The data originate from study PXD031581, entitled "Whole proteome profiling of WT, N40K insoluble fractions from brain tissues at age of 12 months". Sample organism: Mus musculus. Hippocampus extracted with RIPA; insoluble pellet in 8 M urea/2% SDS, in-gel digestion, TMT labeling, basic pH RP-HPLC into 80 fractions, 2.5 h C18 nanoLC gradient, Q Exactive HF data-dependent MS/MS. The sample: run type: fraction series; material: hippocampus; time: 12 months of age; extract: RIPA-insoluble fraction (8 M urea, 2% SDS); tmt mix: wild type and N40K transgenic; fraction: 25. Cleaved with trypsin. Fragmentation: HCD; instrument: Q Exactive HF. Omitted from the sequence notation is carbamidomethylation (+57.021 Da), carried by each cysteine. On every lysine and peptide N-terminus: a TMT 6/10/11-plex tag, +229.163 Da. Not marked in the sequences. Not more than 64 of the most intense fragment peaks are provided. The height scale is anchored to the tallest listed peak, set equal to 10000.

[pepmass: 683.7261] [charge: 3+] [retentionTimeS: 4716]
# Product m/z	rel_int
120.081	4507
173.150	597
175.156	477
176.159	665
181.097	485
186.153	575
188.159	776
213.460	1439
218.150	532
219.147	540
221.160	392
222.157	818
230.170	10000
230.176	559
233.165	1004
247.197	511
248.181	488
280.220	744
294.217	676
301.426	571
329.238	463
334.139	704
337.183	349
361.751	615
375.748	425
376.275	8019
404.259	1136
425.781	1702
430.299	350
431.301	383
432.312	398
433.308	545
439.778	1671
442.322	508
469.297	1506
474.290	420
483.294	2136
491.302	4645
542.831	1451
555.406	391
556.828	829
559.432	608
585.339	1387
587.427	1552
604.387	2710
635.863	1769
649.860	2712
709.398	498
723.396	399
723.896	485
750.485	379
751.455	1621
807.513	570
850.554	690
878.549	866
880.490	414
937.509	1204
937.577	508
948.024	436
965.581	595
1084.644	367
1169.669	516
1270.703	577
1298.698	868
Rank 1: KYGASFGEFIDK
Assignment confidence: very high
Modified residues: only the fixed ones
Elemental formula: C88[13C]12H152N17[15N]3O25
Monoisotopic mass: 2048.1551 Da
Cleavages seen: 11 of 11
Protein: ATP synthase peripheral stalk subunit b, mitochondrial (Atp5pb, Q9CQQ7)
Neutral mass: 2048.156 Da
Order not shown by the fragments: none
Matched peaks:
immonium F	120.08
cleaved tag	230.17
b1++	294.22
internal FGE	334.14
b2++	375.75
y1+	376.28
b3++	404.26
b4++	439.78
b5-H2O++	474.29
b5++	483.29
y2+	491.30
b6++	556.83
a1+	559.43
b7++	585.34
b1+	587.43
y3+	604.39
b8++	649.86
b9++	723.40
b9++ isotope	723.90
b2+	750.49
y4+	751.46
b3+	807.51
a4+	850.55
b4+	878.55
y5+	880.49
y6+	937.51
b5+	965.58
b7+	1169.67